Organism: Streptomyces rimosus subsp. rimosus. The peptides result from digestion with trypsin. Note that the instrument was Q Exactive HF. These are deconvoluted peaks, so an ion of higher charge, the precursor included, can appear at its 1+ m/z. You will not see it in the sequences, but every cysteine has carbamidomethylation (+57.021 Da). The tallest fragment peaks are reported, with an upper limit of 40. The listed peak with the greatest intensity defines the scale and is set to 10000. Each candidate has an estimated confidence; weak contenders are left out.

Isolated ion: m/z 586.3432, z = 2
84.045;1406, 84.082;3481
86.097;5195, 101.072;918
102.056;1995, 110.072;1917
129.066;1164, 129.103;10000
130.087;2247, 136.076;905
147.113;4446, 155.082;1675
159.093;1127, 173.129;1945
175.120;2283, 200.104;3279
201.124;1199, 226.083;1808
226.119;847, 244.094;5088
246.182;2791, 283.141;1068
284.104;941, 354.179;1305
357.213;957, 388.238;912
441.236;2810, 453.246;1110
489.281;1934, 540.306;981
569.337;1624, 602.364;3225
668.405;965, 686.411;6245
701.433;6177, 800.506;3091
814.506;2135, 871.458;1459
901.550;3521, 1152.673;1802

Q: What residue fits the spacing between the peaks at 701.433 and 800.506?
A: Observed 99.073, residue mass 99.068, matched to valine (V).

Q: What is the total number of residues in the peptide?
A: The peptide has 13 residues.

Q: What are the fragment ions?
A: [(175.120, "y1 +R"), (489.281, "y5"), (602.364, "y6 +L"), (701.433, "y7 +V"), (800.506, "y8 +V"), (901.550, "y9 +T"), (129.066, "b2 +AG"), (200.104, "b3 +A"), (354.179, "b5-H2O"), (453.246, "b6-H2O"), (101.072, "a2"), (86.097, "Imm-L/I")]

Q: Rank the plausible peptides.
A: AGAATVVLTGGVR (0.99)

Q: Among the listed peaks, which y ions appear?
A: y1, y5, y6, y7, y8 and y9.